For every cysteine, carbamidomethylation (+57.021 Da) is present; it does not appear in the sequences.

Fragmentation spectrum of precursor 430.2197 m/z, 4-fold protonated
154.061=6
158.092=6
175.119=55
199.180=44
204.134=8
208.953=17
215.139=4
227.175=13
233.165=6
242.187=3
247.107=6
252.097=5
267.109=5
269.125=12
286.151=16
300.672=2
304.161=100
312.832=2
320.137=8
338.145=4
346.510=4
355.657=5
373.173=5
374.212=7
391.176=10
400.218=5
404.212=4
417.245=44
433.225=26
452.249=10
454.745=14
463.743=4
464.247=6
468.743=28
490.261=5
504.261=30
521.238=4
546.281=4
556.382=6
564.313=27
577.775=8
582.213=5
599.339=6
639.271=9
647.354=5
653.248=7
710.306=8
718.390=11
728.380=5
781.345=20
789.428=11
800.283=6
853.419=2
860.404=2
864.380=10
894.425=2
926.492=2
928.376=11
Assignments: 304.16 [y2]; 175.12 [y1]; 417.25 [y3]; 199.18 [a2]; 504.26 [b9++]; 468.74 [b8++]; 564.31 [y4]; 433.23 [b7++]; 286.15 [y2-H2O]; 227.18 [b2]; 718.39 [y6-CH4SO]; 789.43 [y7-CH4SO]; 320.14 [int EHA-H2O]; 577.78 [b10++]; 158.09 [y1-NH3]; 599.34 [b5]; 267.11 [int EH]; 647.35 [y5-CH4SO]; 400.22 [y3-NH3]; 728.38 [b6]; 373.17 [int KED]; 338.15 [int EHA]; 242.19 [int LK]; 312.83 [b8+++]; 853.42 [y7]
Sequence: LLKEDEHAAM[Oxidation]FLER
Probability: 99%
Other candidates: none found
Calculated monoisotopic mass: 1716.8505 Da
Precursor mass error: -0.5 ppm
Intensity explained: 67%
Cleavages seen: 10 of 13
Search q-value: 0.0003
Protein's organism: Salmo salar

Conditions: Species: Salmo salar. Conditions of this sample: material: blood plasma. Protein digestion was performed with trypsin. The peptides were measured on Q Exactive.